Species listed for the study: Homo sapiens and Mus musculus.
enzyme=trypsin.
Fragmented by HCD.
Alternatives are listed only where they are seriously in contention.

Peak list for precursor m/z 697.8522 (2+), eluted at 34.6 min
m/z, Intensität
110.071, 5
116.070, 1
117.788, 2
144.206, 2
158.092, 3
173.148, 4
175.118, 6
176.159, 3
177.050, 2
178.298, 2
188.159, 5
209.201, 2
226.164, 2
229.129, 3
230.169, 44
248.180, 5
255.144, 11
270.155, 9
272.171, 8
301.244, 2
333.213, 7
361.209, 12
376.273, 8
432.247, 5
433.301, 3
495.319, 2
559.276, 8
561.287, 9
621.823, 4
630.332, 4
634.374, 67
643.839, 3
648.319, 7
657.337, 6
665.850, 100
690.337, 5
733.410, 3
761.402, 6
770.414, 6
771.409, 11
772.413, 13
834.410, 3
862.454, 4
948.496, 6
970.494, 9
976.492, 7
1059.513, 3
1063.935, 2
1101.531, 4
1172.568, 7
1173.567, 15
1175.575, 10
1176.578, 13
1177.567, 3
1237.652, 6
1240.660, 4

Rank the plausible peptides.
(+229.16)-MAESLTNM(+15.99)PR 99%

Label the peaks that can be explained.
  175.118 y1
  272.171 y2
  834.410 y7
  361.209 b1
  432.247 b2
  561.287 b3
  648.319 b4
  761.402 b5
  862.454 b6
  976.492 b7
  158.092 y1-17
  255.144 y2-17
  770.414 y7-64
  970.494 y9-64
  333.213 a1
  733.410 a5
  948.496 a7
  665.850 precursor-64^2
  230.169 cleaved tag